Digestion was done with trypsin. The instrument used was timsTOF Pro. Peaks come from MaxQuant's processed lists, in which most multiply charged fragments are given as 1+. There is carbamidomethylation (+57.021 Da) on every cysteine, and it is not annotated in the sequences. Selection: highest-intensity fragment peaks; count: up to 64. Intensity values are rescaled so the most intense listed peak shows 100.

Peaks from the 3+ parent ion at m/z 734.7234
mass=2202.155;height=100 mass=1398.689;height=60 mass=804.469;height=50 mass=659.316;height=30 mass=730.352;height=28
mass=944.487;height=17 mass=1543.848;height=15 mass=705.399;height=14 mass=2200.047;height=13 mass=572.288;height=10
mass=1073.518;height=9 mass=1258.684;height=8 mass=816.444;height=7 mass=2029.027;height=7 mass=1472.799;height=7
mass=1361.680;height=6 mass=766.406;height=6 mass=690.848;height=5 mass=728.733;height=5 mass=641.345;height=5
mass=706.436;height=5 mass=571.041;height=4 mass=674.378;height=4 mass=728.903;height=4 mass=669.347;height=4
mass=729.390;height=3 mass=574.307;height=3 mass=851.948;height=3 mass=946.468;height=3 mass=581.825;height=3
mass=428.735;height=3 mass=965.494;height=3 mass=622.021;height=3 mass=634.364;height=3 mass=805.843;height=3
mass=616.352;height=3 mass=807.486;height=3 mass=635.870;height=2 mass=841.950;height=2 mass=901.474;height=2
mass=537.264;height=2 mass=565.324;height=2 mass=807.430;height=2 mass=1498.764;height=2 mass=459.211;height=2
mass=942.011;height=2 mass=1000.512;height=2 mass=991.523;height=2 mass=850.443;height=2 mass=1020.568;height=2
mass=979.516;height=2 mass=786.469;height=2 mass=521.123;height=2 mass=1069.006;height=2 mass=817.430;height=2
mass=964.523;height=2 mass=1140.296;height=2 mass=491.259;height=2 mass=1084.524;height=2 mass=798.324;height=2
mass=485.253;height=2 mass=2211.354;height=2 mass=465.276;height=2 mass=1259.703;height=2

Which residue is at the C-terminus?
Arginine, i.e. R.

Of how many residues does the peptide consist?
It contains 19 residues.

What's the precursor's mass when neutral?
From (m/z − 1.00728) × 3 we get 2201.148 Da.

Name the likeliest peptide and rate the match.
* LNHVAVAVPDLEK[+86.0368]ASSFYR [90%]

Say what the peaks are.
2202.155 -> precursor, 1398.689 -> y11, 804.469 -> b8, 659.316 -> y5, 730.352 -> y6, 944.487 -> y7, 1543.848 -> b14, 705.399 -> b7, 572.288 -> y4, 1073.518 -> y8, 1258.684 -> b12, 1472.799 -> b13, 690.848 -> y11-H2O^2, 728.733 -> precursor-H2O^3, 669.347 -> internal PDLEK[+86.0368], 634.364 -> b6, 616.352 -> b6-H2O, 537.264 -> y8^2, 565.324 -> b11^2, 807.430 -> b15-NH3^2, 850.443 -> b16-H2O^2, 979.516 -> y17-NH3^2, 786.469 -> b8-H2O, 485.253 -> y3

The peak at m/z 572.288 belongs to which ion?
The peak at m/z 572.288 is y4: the last 4 residues (SFYR), charge 1+.

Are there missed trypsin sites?
Zero.

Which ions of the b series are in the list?
b6, b7, b8, b11, b12, b13 and b14.